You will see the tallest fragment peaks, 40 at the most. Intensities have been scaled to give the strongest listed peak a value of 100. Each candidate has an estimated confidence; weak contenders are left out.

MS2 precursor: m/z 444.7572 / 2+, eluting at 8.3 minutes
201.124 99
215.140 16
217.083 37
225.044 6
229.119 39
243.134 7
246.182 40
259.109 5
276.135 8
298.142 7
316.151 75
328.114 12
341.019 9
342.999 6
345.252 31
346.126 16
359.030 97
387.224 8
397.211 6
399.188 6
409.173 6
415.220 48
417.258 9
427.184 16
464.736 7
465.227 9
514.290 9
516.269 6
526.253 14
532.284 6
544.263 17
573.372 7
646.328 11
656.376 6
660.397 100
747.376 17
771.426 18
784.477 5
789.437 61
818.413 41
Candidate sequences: {"VESEVVVK": "98%"}
Explained intensity: 67%
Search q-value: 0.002
Source protein: Arylphorin (LOC113516268, Q24995)
Protein positions: 522-529
Organism: Galleria mellonella
Cleavage: one end was not made by the enzyme
Assigned peaks: 201.124 (a(2)), 217.083 (internal-ES), 229.119 (b(2)), 246.182 (y(2)), 298.142 (b(3)-H2O), 316.151 (b(3)), 328.114 (internal-ESE-H2O), 345.252 (y(3)), 346.126 (internal-ESE), 415.220 (internal-SEVV), 427.184 (b(4)-H2O), 516.269 (a(5)), 526.253 (b(5)-H2O), 544.263 (b(5)), 660.397 (y(6)), 771.426 (y(7)-H2O), 789.437 (y(7))

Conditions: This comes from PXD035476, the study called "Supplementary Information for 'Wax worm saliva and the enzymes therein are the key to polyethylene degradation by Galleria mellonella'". The sample material stems from Galleria mellonella. The sample: material: saliva; time: larva; medium: beeswax. Cleaved with trypsin. The mass spectrometer was Q Exactive HF.